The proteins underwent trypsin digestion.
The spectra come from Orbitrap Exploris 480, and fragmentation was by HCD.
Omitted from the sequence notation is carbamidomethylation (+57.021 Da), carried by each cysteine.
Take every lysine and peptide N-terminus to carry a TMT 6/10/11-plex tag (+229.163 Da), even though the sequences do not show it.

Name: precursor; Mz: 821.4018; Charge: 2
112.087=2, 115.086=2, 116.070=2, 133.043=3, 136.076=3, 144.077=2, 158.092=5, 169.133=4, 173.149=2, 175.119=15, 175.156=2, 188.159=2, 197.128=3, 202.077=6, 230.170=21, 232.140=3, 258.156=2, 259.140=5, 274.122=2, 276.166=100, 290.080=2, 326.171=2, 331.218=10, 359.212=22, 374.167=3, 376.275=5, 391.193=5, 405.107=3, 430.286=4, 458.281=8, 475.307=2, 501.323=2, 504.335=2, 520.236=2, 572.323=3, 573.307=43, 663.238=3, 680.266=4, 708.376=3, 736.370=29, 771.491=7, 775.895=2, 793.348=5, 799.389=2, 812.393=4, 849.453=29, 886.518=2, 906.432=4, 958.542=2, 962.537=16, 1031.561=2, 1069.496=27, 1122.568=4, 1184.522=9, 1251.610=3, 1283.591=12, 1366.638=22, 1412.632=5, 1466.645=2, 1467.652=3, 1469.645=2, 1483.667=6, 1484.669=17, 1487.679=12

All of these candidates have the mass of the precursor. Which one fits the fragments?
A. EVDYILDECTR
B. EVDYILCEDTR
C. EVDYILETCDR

B

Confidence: 0.99
Peak identities:
* 112.087 = imm(R-17)
* 133.043 = imm(C(cam))
* 136.076 = imm(Y)
* 158.092 = y1-17
* 175.119 = y1
* 230.170 = tag ion
* 258.156 = y2-18
* 259.140 = y2-17
* 274.122 = internal-LC
* 276.166 = y2
* 290.080 = internal-CE
* 331.218 = a1
* 359.212 = b1
* 374.167 = y3-17
* 391.193 = y3
* 405.107 = internal-CED
* 430.286 = a2
* 458.281 = b2
* 520.236 = y4
* 573.307 = b3
* 663.238 = y5-17
* 680.266 = y5
* 708.376 = a4
* 736.370 = b4
* 793.348 = y6
* 812.393 = precursor-18^2+
* 849.453 = b5
* 906.432 = y7
* 962.537 = b6
* 1069.496 = y8
* 1122.568 = b7
* 1184.522 = y9
* 1251.610 = b8
* 1283.591 = y10
* 1366.638 = b9